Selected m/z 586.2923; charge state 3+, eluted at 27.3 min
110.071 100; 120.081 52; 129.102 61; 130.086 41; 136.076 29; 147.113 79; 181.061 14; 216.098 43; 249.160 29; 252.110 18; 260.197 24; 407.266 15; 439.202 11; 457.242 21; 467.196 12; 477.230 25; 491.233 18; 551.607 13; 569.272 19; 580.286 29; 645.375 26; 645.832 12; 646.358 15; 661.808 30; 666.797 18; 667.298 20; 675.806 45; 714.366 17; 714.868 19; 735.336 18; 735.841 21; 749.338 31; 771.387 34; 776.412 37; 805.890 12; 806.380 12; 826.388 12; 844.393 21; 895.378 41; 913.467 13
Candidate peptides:
  SQNHLYTHMTHFLK, very strong, 99%
Mods: none
Mass error: +2.0 ppm
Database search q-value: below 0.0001
Species: Mus musculus
Residues whose order the peaks leave open: S1-Q2, Y6-T7, T10-H11
Assigned peaks: 110.071 = Imm-H, 120.081 = Imm-F, 129.102 = y1-18, 130.086 = y1-17, 136.076 = Imm-Y, 147.113 = y1, 216.098 = b2, 252.110 = internal NH, 260.197 = y2, 407.266 = y3, 439.202 = a4, 457.242 = y7^2, 467.196 = b4, 491.233 = b8^2, 580.286 = b5, 645.375 = y5, 645.832 = y10^2, 666.797 = b11-18^2, 667.298 = b11-17^2, 675.806 = b11^2, 714.366 = y11^2, 714.868 = y11^2 isotope, 749.338 = b12^2, 771.387 = y12^2, 776.412 = y6, 805.890 = b13^2, 826.388 = b7-18, 844.393 = b7, 913.467 = y7

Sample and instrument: The sample is from Mus musculus. Experimental condition: material: primary myoblasts; genotype: floxed control (Tnf flox); time: 2 days differentiation; extract: cytoplasmic protein fraction. Proteolytic enzyme: trypsin. For these measurements the instrument was Orbitrap Exploris 480 and fragmentation was done by HCD.